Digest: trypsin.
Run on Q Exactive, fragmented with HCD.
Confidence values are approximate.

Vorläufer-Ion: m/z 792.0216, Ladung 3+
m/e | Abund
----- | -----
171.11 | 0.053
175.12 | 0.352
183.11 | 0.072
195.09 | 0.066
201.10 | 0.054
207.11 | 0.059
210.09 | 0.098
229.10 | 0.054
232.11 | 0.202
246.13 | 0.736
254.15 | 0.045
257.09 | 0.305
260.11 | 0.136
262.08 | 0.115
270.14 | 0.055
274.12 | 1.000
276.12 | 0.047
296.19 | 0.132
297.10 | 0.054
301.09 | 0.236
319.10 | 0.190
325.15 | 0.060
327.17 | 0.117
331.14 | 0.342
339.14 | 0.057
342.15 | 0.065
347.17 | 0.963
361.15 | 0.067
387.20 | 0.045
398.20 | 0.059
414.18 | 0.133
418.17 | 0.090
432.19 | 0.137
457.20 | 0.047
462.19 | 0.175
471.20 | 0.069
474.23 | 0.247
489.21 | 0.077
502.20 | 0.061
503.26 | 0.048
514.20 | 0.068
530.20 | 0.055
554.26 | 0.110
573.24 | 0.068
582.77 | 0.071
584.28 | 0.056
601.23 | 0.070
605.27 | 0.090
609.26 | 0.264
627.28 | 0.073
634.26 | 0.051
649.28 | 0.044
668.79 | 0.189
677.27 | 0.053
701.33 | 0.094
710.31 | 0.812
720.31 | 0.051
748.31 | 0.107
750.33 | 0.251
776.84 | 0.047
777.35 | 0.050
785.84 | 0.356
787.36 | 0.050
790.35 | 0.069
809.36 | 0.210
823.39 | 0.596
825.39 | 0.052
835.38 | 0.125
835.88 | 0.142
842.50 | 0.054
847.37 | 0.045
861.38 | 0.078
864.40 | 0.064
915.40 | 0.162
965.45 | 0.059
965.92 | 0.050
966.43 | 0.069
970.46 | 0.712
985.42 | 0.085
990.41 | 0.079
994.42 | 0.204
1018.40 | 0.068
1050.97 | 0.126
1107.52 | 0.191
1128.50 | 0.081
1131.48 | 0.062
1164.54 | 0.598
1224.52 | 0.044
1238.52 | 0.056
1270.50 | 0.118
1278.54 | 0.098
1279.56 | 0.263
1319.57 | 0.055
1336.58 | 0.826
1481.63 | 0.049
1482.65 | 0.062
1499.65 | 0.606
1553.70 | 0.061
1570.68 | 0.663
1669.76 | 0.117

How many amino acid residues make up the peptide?
Length: 21 residues.

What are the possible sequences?
LC(+57.02)LGTC(+57.02)VAYGDGHFITFDGDR (prob. 99%)

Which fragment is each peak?
- y1, 175.12
- y3, 347.17
- y4, 462.19
- y5, 609.26
- y6, 710.31
- y7, 823.39
- y8, 970.46
- y9, 1107.52
- y9++, 554.26
- y10, 1164.54
- y10++, 582.77
- y11, 1279.56
- y12, 1336.58
- y12++, 668.79
- y13, 1499.65
- y13++, 750.33
- y14, 1570.68
- y14++, 785.84
- y15, 1669.76
- y15++, 835.38
- y16++, 915.40
- y17++, 965.92
- y18++, 994.42
- y19++, 1050.97
- b2, 274.12
- b3, 387.20
- y12-NH3, 1319.57
- y13-H2O, 1481.63
- y14-H2O++, 776.84
- y18-H2O++, 985.42
- a2, 246.13
- internal-LG, 171.11
- internal-GH, 195.09
- internal-C(+57.02)V-CO, 232.11
- internal-C(+57.02)V, 260.11
- internal-TC(+57.02), 262.08
- internal-GTC(+57.02)-H2O, 301.09
- internal-GTC(+57.02), 319.10
- internal-C(+57.02)LG, 331.14
- internal-GHF, 342.15
- internal-TC(+57.02)V, 361.15
- internal-GTC(+57.02)V, 418.17
- internal-C(+57.02)LGT, 432.19
- y14-H2O++ M+1, 777.35
- y15++ M+1, 835.88
- y17++ M+1, 966.43

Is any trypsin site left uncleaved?
Missed sites: 0.